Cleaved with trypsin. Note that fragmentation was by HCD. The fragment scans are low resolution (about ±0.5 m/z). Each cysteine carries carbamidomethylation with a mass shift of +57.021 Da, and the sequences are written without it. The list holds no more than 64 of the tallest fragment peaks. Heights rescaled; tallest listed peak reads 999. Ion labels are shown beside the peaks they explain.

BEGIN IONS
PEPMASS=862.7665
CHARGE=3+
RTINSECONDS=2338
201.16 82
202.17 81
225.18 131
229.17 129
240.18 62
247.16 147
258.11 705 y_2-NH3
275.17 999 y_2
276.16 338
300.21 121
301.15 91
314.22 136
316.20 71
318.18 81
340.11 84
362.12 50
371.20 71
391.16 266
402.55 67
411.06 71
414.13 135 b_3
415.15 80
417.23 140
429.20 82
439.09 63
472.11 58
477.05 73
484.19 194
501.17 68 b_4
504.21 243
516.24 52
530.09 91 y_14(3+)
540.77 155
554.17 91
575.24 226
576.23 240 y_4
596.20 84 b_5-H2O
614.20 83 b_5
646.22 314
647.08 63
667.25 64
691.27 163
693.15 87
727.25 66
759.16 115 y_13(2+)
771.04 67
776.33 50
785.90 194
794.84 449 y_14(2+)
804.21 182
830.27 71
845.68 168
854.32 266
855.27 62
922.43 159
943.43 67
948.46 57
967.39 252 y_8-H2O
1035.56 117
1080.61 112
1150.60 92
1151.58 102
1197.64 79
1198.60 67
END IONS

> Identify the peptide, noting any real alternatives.
IYHSLIQSGADAITMGNHTWDKK
Confidence: secure, 99%

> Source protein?
2',3'-cyclic-nucleotide 2'-phosphodiesterase (ymdB, O31775), residues 51 to 73.

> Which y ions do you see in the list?
y2, y4, y13 and y14.